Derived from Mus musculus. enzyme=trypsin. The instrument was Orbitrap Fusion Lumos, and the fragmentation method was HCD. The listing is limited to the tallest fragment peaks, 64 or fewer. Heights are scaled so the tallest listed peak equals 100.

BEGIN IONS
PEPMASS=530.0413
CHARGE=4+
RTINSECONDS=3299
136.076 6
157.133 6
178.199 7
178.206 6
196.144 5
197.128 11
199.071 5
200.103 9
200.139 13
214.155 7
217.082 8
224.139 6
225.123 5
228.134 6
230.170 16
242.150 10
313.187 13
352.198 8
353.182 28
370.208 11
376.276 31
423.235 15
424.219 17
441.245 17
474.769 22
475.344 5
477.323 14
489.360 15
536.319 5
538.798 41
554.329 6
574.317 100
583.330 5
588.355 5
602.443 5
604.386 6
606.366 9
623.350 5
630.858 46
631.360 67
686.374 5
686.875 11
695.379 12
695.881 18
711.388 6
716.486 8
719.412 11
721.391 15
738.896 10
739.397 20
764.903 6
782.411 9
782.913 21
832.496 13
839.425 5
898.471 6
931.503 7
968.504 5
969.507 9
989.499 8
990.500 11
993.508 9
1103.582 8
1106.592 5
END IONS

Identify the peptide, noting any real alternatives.
  QLQALSSELAQARDETK(tmt) (near certain)

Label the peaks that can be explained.
199.071,int. SE-H2O
200.103,int. QA
214.155,a2+
217.082,int. SE
224.139,b2-H2O+
225.123,b2-NH3+
230.170,whole tag
242.150,b2+
313.187,int. LQA
352.198,b3-H2O+
353.182,b3-NH3+
370.208,b3+
376.276,y1+
423.235,b4-H2O+
424.219,b4-NH3+
441.245,b4+
474.769,y6++
477.323,y2+
536.319,b5-H2O+
538.798,y7++
554.329,b5+
574.317,y8++
588.355,y3-H2O+
606.366,y3+
623.350,b6-H2O+
630.858,y9++
631.360,y9++ isotope
686.374,y10-H2O++
695.379,y10++
695.881,y10++ isotope
721.391,y4+
738.896,y11++
782.411,y12++
839.425,b8-H2O+
931.503,y6-NH3+

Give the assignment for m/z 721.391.
The identity of the m/z 721.391 peak is y4+: the last 4 residues (DETK), charge 1+.

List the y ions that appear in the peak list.
y1, y2, y3, y4, y6, y7, y8, y9, y10, y11 and y12.

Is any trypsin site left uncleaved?
It contains 1, located after R13.

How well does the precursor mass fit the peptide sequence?
Since the calculated m/z is 530.0405, the error works out to +1.6 ppm.